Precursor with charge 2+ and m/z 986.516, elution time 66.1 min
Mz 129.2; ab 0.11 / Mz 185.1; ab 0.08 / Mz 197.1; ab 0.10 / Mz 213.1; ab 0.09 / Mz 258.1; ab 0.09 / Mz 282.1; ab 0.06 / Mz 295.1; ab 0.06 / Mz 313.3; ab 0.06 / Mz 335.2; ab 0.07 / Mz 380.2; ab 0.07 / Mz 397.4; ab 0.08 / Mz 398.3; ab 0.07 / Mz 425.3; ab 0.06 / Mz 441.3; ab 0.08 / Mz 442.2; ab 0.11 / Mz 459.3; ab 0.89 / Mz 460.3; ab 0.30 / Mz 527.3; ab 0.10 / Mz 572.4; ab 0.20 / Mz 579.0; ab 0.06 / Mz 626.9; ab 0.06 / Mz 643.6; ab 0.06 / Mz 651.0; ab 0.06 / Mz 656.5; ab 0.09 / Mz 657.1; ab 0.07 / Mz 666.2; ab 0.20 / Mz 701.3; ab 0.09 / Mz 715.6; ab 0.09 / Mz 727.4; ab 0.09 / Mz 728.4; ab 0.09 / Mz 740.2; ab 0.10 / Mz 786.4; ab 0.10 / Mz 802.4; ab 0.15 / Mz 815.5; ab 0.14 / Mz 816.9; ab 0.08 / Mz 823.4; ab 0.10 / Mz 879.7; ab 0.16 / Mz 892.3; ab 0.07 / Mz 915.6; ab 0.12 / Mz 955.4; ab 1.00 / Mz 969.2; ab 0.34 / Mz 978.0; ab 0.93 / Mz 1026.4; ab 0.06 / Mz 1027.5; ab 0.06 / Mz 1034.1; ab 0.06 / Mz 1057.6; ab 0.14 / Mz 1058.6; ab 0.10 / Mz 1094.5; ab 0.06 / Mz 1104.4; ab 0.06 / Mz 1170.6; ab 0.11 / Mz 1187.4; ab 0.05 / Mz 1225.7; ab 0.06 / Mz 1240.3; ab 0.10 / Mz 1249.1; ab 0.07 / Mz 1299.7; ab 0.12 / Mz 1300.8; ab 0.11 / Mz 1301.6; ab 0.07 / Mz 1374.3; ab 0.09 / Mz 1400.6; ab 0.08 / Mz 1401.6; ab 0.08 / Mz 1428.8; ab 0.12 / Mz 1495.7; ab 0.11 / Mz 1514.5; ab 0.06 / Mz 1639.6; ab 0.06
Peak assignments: 459.3 (y(4)), 572.4 (y(5)), 643.6 (y(6)), 815.5 (y(8)), 1057.6 (y(10)), 1170.6 (y(11)), 1299.7 (y(12)), 879.7 (y(16)(2+)), 802.4 (b(7)), 915.6 (b(8)), 1400.6 (b(13)), 258.1 (y(2)-NH3), 441.3 (y(4)-H2O), 442.2 (y(4)-NH3), 197.1 (b(2)-H2O), 527.3 (b(5)-H2O), 1026.4 (b(9)-H2O), 1495.7 (b(14)-H2O), 656.5 (b(12)-H2O(2+) or b(6)-NH3), 978.0 (precursor-H2O(2+)), 460.3 (y(4)+i), 1058.6 (y(10)+i), 1300.8 (y(12)+i), 1401.6 (b(13)+i)
Top candidate: (ac)-ATNSEKEIELTAALPSQK
ID confidence: outside chance

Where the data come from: The biological material was derived from Danio rerio. For digestion, trypsin was used. Precursors were fragmented using HCD; instrument: LTQ Orbitrap. Fragment masses are of low resolution, good to about 0.5 m/z.